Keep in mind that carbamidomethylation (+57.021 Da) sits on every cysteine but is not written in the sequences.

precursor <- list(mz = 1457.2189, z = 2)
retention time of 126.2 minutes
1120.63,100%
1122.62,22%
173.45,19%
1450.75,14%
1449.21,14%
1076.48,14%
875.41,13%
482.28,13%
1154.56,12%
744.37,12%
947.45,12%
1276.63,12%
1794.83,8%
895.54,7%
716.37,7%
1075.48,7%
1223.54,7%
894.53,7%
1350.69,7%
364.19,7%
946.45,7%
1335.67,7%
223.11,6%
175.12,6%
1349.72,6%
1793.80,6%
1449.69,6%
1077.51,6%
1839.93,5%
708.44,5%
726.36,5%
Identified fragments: 175.12 y1 | 223.11 a2 | 364.19 b3 | 482.28 y4 | 708.44 y6 | 716.37 a7 | 726.36 b7-H2O | 744.37 b7 | 875.41 b8 | 894.53 y7 | 946.45 b9 | 1075.48 b10 | 1120.63 y9 | 1349.72 y12 | 1450.75 y13 | 1793.80 b17
Interpretation: SYLVGSHMAEFLQTGGDPEWLLGLHR
Confidence in the match: 0.90
Elemental formula: C132H197N35O38S
Calculated mass: 2912.4279 Da
Share of listed intensity explained: 58%
Backbone bonds with an ion: 12 of 25
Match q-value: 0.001
Neutral mass: 2912.423 Da
Peptide ends: one end was not made by the enzyme
Order not fixed by the main ion series: S1-L3, V4-H7, F11-Q13, G15-D17, P18-E19, G23-H25

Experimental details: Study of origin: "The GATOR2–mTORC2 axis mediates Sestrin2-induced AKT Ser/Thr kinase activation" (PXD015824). Sample species: Homo sapiens. Experimental condition: strain: HepG2; material: cell lysate; extract: anti-Flag pull-down; time: 24 h after adenovirus. The sample was digested using trypsin. Acquisition details: instrument Orbitrap Fusion, fragmentation HCD.